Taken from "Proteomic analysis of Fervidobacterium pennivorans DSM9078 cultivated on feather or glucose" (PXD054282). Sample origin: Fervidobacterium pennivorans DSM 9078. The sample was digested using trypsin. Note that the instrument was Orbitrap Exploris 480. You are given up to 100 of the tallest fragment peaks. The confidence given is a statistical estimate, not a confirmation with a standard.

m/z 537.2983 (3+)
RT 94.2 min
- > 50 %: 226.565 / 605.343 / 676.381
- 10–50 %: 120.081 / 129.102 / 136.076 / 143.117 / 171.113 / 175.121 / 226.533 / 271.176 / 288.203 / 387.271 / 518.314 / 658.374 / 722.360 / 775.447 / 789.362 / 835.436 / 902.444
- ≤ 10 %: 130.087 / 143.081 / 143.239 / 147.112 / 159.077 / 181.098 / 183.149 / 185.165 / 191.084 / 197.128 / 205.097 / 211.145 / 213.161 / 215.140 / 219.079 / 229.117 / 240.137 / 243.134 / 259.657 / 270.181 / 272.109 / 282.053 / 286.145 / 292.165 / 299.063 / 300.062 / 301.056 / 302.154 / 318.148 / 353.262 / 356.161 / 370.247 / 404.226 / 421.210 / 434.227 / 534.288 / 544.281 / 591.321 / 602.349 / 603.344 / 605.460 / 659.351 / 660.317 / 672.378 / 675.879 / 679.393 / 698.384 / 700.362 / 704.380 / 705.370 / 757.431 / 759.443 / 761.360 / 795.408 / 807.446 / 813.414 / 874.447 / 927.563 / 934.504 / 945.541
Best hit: YKELMGLVASMVLR
Probability: 99%
Lower-ranked matches: none
Elemental formula: C72H124N18O19S2
Bond coverage: 12 of 13
Source protein: Uncharacterized protein, gamma-carboxymuconolactone decarboxylase subunit like protein (Ferpe_0427, H9UAM4)
Neutral mass: 1608.873 Da
Residues the ladder does not order: Y1-K2
What each peak is: imm(Y) (136.076), internal GL-CO (143.117), internal AS (159.077), internal GL (171.113), y1 (175.121), internal LV-CO (185.165), internal SM-CO (191.084), internal LV (213.161), internal EL-CO (215.140), internal SM (219.079), internal EL (243.134), y4 2+ (259.657), internal GLV (270.181), y2-NH3 (271.176), y2 (288.203), b2 (292.165), internal LMG (302.154), internal SMV (318.148), y3-NH3 (370.247), y3 (387.271), b3 (421.210), y4 (518.314), b4 (534.288), y5 (605.343), y6-H2O (658.374), y6-NH3 (659.351), y6 (676.381), b6 (722.360), y7-H2O (757.431), y7 (775.447), a7 (807.446), b7 (835.436), b8 (934.504), y9 (945.541)